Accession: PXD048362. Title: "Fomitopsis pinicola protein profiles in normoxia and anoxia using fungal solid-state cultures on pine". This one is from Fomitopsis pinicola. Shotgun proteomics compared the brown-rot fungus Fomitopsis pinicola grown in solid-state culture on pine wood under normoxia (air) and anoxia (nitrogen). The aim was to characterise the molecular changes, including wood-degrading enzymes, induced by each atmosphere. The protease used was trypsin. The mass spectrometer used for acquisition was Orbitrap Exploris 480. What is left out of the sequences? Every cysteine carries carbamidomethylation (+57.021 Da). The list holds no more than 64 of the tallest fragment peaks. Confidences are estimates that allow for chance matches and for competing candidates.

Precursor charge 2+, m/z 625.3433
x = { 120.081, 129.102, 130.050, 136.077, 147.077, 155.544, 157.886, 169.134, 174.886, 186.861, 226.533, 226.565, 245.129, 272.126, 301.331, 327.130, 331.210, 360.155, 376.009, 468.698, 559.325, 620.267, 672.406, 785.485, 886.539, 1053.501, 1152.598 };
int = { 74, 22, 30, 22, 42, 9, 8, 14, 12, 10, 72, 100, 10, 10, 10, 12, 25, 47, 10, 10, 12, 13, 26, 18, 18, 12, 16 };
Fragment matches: y3 +GVR = 331.21 | y5 +LD = 559.33 | y6 +L = 672.41 | y7 +L = 785.49 | y8 +T = 886.54 | internal DGV = 272.13 | imm(F) = 120.08
Putative peptide: ESFTLLLDGVR (99%)
Mods: none; Molecular formula: C56H92N14O18; Calculated monoisotopic mass: 1248.6714 Da; Mass error: +0.5 ppm; Bonds covered: 5 of 10; Source protein: SCD domain-containing protein (FOMPIDRAFT_1116844, S8EG01); Position in protein: 1109-1119; Residues whose order the peaks leave open: E1-F3, L7-D8, G9-R11